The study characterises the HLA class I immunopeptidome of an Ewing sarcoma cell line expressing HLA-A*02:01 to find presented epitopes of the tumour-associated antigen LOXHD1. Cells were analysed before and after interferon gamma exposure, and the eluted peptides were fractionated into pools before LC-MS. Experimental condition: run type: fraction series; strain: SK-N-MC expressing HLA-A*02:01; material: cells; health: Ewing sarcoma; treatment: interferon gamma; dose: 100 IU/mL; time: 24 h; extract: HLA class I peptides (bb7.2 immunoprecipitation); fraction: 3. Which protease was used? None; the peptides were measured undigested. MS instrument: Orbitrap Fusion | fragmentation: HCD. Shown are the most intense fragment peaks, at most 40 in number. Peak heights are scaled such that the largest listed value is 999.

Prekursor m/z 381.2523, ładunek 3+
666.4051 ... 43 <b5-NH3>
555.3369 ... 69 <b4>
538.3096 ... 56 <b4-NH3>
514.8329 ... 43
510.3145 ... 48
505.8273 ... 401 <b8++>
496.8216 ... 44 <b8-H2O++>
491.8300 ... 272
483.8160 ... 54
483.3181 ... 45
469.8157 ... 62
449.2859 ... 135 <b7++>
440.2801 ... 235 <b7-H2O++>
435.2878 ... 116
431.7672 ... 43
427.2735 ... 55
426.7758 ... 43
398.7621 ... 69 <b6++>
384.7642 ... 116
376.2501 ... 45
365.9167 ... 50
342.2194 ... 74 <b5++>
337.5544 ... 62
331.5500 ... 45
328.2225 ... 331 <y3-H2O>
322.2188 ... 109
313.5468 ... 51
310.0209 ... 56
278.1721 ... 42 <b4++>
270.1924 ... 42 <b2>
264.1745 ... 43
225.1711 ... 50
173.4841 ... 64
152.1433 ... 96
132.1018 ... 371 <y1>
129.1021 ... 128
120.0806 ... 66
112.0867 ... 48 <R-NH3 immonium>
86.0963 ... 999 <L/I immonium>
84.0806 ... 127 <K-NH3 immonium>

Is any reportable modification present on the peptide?
Negative.

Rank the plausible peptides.
1) RLREKLTLL	99%

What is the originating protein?
Large ribosomal subunit protein bL33m (MRPL33, O75394), residues 36 to 44.

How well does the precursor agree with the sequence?
From the calculated m/z, 381.2520, an error of +0.7 ppm follows.

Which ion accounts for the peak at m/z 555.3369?
The peak at m/z 555.3369 belongs to b4, i.e. the first 4 residues (RLRE), charge 1+.